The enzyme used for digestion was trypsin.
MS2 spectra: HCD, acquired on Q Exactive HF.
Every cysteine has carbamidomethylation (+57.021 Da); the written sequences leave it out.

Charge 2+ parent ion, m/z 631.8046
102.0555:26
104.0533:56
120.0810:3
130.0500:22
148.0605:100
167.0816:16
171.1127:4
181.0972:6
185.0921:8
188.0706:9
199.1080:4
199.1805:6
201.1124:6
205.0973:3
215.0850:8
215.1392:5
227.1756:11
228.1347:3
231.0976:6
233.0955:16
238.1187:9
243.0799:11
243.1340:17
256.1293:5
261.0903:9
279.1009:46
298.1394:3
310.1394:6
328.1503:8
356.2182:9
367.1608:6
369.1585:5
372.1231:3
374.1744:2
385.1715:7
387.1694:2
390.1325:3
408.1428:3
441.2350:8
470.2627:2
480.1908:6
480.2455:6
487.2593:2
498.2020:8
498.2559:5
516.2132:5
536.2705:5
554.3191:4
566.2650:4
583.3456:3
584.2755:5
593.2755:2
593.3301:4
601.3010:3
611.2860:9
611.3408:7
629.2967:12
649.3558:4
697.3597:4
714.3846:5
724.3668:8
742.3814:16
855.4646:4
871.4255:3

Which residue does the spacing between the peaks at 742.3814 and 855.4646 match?
A gap of 113.0832 fits leucine or isoleucine (L/I), residue mass 113.0841.

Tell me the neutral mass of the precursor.
Using (m/z − 1.00728) × 2, the mass is 1261.595 Da.

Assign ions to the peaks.
  148.0605 y1+
  279.1009 y2+
  408.1428 y3+
  387.1694 b4+
  516.2132 b5+
  629.2967 b6+
  742.3814 b7+
  855.4646 b8+
  130.0500 y1-H2O+
  261.0903 y2-H2O+
  390.1325 y3-H2O+
  369.1585 b4-H2O+
  498.2020 b5-H2O+
  611.2860 b6-H2O+
  724.3668 b7-H2O+
  601.3010 a6+
  714.3846 a7+
  171.1127 PT-CO internal
  181.0972 PT-H2O internal
  199.1080 PT internal
  199.1805 LL-CO internal
  215.1392 EL-CO internal
  227.1756 LL internal
  231.0976 TE internal
  238.1187 GPT-H2O internal
  243.1340 EL internal
  256.1293 GPT internal
  310.1394 PTE-H2O internal
  328.1503 PTE internal
  356.2182 ELL internal
  374.1744 IEM internal
  385.1715 GPTE internal
  441.2350 PTEL internal
  487.2593 LIEM internal
  554.3191 PTELL internal
  102.0555 Imm-E
  104.0533 Imm-M

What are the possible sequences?
1. MGPTELLIEME [99%]

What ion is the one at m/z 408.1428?
The peak at m/z 408.1428 is y3+: the last 3 residues (EME), charge 1+.

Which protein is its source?
Fibrinogen beta chain (FGB, P02675), residues 335 to 345.

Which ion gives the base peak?
Ion y1+ is the peak at m/z 148.0605: the last residue (E), charge 1+.

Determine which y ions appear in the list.
y1, y2 and y3.